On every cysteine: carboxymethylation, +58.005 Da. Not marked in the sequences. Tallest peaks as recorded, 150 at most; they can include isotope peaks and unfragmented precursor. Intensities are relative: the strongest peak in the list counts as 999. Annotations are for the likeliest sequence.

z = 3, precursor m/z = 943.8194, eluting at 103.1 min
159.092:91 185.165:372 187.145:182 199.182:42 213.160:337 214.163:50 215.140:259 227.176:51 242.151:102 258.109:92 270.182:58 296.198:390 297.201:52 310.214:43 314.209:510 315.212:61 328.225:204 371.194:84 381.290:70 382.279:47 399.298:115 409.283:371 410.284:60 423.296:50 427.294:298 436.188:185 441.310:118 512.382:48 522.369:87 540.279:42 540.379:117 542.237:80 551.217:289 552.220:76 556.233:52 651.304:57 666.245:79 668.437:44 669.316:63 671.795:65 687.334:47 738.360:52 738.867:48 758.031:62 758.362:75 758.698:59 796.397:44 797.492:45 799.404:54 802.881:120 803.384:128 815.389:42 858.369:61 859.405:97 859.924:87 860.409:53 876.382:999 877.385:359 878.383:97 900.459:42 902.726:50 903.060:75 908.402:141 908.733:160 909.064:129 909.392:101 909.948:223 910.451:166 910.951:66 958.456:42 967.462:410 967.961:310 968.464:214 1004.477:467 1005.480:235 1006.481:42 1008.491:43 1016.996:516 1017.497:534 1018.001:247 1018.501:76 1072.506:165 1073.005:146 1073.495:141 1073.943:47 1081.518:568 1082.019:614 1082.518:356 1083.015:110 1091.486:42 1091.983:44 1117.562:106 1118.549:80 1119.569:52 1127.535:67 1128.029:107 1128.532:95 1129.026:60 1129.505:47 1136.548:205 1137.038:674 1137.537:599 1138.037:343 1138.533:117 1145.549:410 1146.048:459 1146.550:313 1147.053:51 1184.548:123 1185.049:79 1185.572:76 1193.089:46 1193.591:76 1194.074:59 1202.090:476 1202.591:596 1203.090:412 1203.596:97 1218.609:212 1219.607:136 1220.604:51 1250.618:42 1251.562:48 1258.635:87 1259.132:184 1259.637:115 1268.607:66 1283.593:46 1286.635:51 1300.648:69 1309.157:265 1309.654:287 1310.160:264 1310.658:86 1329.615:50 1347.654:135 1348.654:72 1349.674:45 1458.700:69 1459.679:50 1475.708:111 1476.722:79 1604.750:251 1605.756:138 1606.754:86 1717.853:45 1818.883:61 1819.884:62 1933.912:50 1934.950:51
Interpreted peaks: y3 +CQK (436.19), y4 +D (551.22), y5 +D (666.25), y7 +PL (876.38), y8 +K (1004.48), y9 +I (1117.56), y10 +T (1218.61), y11 +E (1347.65), y12 +Q (1475.71), y12 2+ (738.36), y13 +E (1604.75), y13 2+ (802.88), y14 +I (1717.85), y15 +T (1818.88), y15 2+ (909.95), y16 +D (1933.91), y16 2+ (967.46), y17 2+ +V (1017.00), y18 2+ +E (1081.52), y19 2+ +Q (1145.55), y20 2+ +L (1202.09), y21 2+ +L (1258.64), y22 2+ +T (1309.16), b2 +LV (213.16), b3 +T (314.21), b4 +L (427.29), b5 +L (540.38), b6 +Q (668.44), y7-H2O (858.37), y16-H2O 2+ (958.46), y18-H2O 2+ (1072.51), y19-H2O 2+ (1136.55), y19-NH3 2+ (1137.04), y20-H2O 2+ (1193.09), y22-NH3 2+ (1300.65), y23-H2O 2+ (1349.67), b3-H2O (296.20), b4-H2O (409.28), b5-H2O (522.37), a2 (185.17), a4 (399.30), a5 (512.38), int TL-CO (187.15), int LL-CO (199.18), int TL (215.14), int LL (227.18), int LQ (242.15), int QE (258.11), int TLL-H2O (310.21), int TLL (328.23), int LQE (371.19), b2 isotope (214.16), b3-H2O isotope (297.20), b3 isotope (315.21), b4-H2O isotope (410.28), y4 isotope (552.22), y12 2+ isotope (738.87), y13 2+ isotope (803.38), y7 isotope (877.39), y7 2nd isotope (878.38), y15 2+ isotope (910.45), y15 2+ 2nd isotope (910.95), y16 2+ isotope (967.96), y16 2+ 2nd isotope (968.46), y8 isotope (1005.48), y8 2nd isotope (1006.48), y17 2+ isotope (1017.50), y17 2+ 2nd isotope (1018.00), y17 2+ 3rd isotope (1018.50), y18-H2O 2+ isotope (1073.01), y18 2+ isotope (1082.02), y18 2+ 2nd isotope (1082.52), y18 2+ 3rd isotope (1083.02), y19-NH3 2+ isotope (1137.54), y19-NH3 2+ 2nd isotope (1138.04), y19-NH3 2+ 3rd isotope (1138.53), y19 2+ isotope (1146.05), y19 2+ 2nd isotope (1146.55), y19 2+ 3rd isotope (1147.05), y20-H2O 2+ isotope (1193.59), y20 2+ isotope (1202.59), y20 2+ 2nd isotope (1203.09), y20 2+ 3rd isotope (1203.60), y10 isotope (1219.61), y10 2nd isotope (1220.60), y21 2+ isotope (1259.13), y21 2+ 2nd isotope (1259.64), y22 2+ isotope (1309.65), y22 2+ 2nd isotope (1310.16), y22 2+ 3rd isotope (1310.66), y11 isotope (1348.65), y12 isotope (1476.72), y13 isotope (1605.76), y13 2nd isotope (1606.75), y15 isotope (1819.88)
Best candidate: LVTLLQEVDTIEQETIKPLDDCQK - 99%
Formula: C122H205N29O45S; Mass error: -0.0 ppm; Intensity explained: 84%; Taxon: Mus musculus; Measured neutral mass: 2828.436 Da

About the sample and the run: The sample under study is from Mus musculus. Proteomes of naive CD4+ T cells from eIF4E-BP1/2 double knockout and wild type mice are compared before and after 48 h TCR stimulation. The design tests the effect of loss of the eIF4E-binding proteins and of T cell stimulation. Sample details: material: CD4+ T cells. Digestion was done with trypsin. For these measurements the instrument was Orbitrap Fusion.